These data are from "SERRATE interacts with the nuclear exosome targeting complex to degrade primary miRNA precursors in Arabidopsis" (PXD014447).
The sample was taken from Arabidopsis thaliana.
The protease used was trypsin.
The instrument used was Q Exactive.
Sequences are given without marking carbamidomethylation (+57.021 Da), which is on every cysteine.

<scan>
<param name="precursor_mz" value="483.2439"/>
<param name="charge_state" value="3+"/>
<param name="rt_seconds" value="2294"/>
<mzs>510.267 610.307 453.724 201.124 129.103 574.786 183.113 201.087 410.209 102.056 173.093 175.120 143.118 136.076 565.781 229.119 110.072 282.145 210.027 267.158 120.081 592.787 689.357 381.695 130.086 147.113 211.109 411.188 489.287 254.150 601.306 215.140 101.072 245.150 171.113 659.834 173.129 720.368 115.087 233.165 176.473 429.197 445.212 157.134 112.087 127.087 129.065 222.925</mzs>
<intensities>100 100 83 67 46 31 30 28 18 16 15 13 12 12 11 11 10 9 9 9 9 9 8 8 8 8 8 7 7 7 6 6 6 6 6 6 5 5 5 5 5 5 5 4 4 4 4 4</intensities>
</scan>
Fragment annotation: 175.120 [y1]; 489.287 [y4]; 245.150 [y4++]; 381.695 [y7++]; 410.209 [y8++]; 453.724 [y9++]; 510.267 [y10++]; 574.786 [y11++]; 610.307 [y12++]; 659.834 [y13++]; 229.119 [b2]; 429.197 [b4]; 601.306 [y5-NH3]; 445.212 [y9-NH3++]; 565.781 [y11-H2O++]; 211.109 [b2-H2O]; 282.145 [b3-H2O]; 411.188 [b4-H2O]; 102.056 [a1]; 201.124 [a2]; 143.118 [internal VA-CO]; 171.113 [internal VA]; 173.093 [internal AE-CO]; 201.087 [internal AE]; 112.087 [imm. R-NH3]
ID: EVAELSGGSERGTR
Probability correct: 99%
Competing matches: none
Mass error: +2.5 ppm | Bond coverage: 9 of 13 | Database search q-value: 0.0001 | Precursor neutral mass: 1446.710 Da | Residues the ladder does not order: G8-E10, R11-T13